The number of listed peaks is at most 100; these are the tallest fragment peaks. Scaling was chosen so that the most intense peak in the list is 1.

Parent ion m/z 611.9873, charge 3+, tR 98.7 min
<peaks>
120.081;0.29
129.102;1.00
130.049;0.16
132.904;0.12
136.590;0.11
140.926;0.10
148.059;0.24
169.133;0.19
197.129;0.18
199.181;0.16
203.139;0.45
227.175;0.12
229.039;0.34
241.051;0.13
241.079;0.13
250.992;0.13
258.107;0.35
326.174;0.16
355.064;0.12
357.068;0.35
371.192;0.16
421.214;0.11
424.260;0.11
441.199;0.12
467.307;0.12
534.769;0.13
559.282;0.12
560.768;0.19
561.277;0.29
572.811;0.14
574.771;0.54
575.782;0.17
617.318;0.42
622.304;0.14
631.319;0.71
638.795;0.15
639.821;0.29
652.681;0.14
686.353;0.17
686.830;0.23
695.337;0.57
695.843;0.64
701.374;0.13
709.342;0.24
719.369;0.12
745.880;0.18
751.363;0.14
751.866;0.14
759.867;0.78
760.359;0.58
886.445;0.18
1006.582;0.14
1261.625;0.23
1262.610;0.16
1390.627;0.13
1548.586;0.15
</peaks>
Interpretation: KSC(+57.02)GKPVEDFIQELLA, 0.99
Mods: carbamidomethylation on C3
Theoretical neutral mass: 1832.9342 Da
Share of listed intensity explained: 44%
Bonds covered: 8 of 15
Order taken from the database: K1-G4, P6-E8, D9-F10, L15-A16
Fragment annotation: 120.081 is imm(F), 203.139 is y(2), 326.174 is int. PVE, 371.192 is int. IQE, 441.199 is int. PVED, 561.277 is b(5), 574.771 is b(10) 2+, 622.304 is b(11)-H2O 2+, 631.319 is b(11) 2+, 686.353 is b(12)-H2O 2+, 686.830 is b(12)-NH3 2+, 695.337 is b(12) 2+, 695.843 is b(12) 2+ isotope, 701.374 is y(12) 2+, 751.363 is b(13)-NH3 2+, 751.866 is b(13)-NH3 2+ isotope, 759.867 is b(13) 2+, 886.445 is b(8), 1261.625 is b(11)

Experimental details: Species of origin: Homo sapiens. Conditions of this sample: material: frontal cortex; clinical group: Alzheimer's disease. The digesting enzyme was Lys-N. Spectra from Orbitrap Eclipse, fragmentation method HCD.